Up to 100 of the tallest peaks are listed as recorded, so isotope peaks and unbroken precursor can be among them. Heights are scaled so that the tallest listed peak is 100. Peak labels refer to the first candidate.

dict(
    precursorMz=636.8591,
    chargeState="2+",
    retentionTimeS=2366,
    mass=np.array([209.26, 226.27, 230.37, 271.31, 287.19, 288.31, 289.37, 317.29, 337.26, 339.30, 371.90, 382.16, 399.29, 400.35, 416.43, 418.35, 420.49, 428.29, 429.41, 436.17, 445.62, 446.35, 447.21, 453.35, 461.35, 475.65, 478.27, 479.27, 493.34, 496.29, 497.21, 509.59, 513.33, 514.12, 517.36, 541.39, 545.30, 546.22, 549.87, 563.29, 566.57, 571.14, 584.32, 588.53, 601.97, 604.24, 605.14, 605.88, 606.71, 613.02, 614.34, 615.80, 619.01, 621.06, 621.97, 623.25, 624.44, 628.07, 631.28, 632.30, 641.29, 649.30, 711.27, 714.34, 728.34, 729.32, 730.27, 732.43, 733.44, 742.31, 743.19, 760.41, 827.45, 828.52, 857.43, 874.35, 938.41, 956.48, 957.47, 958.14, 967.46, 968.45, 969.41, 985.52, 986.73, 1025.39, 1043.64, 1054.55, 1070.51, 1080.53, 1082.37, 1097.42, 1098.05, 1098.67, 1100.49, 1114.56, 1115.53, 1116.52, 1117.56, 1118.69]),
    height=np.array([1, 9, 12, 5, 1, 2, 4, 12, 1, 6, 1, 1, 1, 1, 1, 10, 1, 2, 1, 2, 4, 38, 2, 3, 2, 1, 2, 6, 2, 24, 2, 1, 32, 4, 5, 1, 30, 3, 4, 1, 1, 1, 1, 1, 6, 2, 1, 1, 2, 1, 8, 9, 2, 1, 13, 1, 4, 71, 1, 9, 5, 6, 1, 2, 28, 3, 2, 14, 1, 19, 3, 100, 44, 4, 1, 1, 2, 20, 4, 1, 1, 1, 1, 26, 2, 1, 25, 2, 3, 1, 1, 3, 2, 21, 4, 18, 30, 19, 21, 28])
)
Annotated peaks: 288.31 is y(2)+ +LR, 513.33 is y(4)+ +PQ, 641.29 is y(5)+ +Q, 728.34 is y(6)+ +S, 827.45 is y(7)+ +V, 956.48 is y(8)+ +E, 317.29 is b(1)+ +(tmt)-S, 446.35 is b(2)+ +E, 545.30 is b(3)+ +V, 632.30 is b(4)+ +S, 760.41 is b(5)+ +Q, 985.52 is b(7)+ +PQ, 1098.67 is b(8)+ +L, 496.29 is y(4)-NH3+, 624.44 is y(5)-NH3+, 614.34 is b(4)-H2O+, 742.31 is b(5)-H2O+, 418.35 is a(2)+, 517.36 is a(3)+, 732.43 is a(5)+, 628.07 is precursor-H2O++, 447.21 is b(2)+ M+1, 497.21 is y(4)-NH3+ M+1, 546.22 is b(3)+ M+1, 729.32 is y(6)+ M+1, 743.19 is b(5)-H2O+ M+1, 828.52 is y(7)+ M+1, 957.47 is y(8)+ M+1
Best match: (tmt)-SEVSQPQLR
Probability correct: 99%
Chemical formula: C51[13C]4H94N15[15N]O18 | Calculated mass: 1271.7037 Da | Precursor error: -0.0 ppm | Bond coverage: 7 of 8 | Source protein: NAC-alpha domain-containing protein 1 (Nacad, Q5SWP3) | Neutral mass: 1271.704 Da | Stretches of unproven order: P6-Q7

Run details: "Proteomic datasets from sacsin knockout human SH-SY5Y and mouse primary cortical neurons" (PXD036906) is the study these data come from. organism=Mus musculus. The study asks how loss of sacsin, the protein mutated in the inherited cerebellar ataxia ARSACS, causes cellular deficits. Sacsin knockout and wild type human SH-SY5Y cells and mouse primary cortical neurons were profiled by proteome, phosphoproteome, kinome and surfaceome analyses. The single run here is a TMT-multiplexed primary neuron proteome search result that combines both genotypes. Proteins were proteolysed with trypsin. MS2 fragmentation method: CID. Fragments were measured at unit resolution, so match them within 0.5 m/z.